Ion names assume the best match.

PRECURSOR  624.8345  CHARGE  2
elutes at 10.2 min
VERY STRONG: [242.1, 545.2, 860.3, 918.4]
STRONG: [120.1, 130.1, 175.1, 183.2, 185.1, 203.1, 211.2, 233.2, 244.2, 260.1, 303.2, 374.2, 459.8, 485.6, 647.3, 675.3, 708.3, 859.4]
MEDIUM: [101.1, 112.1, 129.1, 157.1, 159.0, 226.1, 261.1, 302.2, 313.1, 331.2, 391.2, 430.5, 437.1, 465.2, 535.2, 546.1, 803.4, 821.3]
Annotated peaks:
244.2: y2+
391.2: y3+
545.2: y5+
708.3: y6+
821.3: y7+
918.4: y8+
459.8: y8++
203.1: b2+
260.1: b3+
331.2: b4+
129.1: y1-H2O+
130.1: y1-NH3+
226.1: y2-H2O+
374.2: y3-NH3+
803.4: y7-H2O+
185.1: b2-H2O+
242.1: b3-H2O+
313.1: b4-H2O+
175.1: a2+
303.2: a4+
120.1: immonium F
546.1: y5+ isotope
Peptide: TTGAPIYPGFPK [high]
Formula: C60H89N13O16; Error: -0.5 ppm; Cleavages seen: 8 of 11; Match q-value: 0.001; Precursor neutral mass: 1247.654 Da; Stretches of unproven order: P8-G9, P11-K12

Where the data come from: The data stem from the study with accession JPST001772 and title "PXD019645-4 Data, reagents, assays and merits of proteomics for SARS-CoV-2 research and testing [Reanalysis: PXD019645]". Proteolysis: trypsin. Source instrument: Orbitrap Fusion Lumos. Fragment m/z values are accurate only to about 0.5.